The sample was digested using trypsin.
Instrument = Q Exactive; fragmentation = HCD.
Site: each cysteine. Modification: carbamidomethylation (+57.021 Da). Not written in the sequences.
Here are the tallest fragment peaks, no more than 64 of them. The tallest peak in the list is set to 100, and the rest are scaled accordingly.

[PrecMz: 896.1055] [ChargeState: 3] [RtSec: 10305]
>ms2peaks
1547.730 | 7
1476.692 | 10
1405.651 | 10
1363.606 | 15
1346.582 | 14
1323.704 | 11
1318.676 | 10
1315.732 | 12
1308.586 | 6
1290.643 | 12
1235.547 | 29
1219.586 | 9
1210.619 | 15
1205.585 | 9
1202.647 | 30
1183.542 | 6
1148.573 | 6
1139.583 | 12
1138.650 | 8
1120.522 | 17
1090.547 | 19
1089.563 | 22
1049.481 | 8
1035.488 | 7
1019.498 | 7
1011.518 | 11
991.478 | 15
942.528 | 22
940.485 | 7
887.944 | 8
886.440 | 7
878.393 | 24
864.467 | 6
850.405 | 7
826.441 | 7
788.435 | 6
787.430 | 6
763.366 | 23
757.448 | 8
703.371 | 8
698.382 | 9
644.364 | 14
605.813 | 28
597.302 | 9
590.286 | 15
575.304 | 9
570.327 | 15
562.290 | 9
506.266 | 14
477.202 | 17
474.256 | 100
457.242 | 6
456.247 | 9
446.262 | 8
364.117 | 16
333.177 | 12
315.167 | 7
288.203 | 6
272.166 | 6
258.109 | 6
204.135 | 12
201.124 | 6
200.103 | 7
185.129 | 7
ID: KAQEIQQNAQALQDELDGMEIEGK
Conf.: 99%
Modified residues: none
Molecular formula: C111H184N32O43S
Backbone bonds with an ion: 18 of 23
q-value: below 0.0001
Measured neutral mass: 2685.295 Da
Identified fragments: 185.129 = AL internal, 200.103 = AQ internal, 204.135 = y2, 258.109 = QE internal, 315.167 = y3-H2O, 333.177 = y3, 446.262 = y4, 457.242 = b4, 506.266 = b9 2+, 570.327 = b5, 575.304 = y5, 597.302 = b11-NH3 2+, 605.813 = b11 2+, 698.382 = b6, 763.366 = y7, 826.441 = b7, 878.393 = y8, 940.485 = b8, 991.478 = y9, 1011.518 = b9, 1120.522 = y10, 1139.583 = b10, 1210.619 = b11, 1235.547 = y11, 1323.704 = b12, 1346.582 = y12-NH3, 1363.606 = y12, 1476.692 = y13, 1547.730 = y14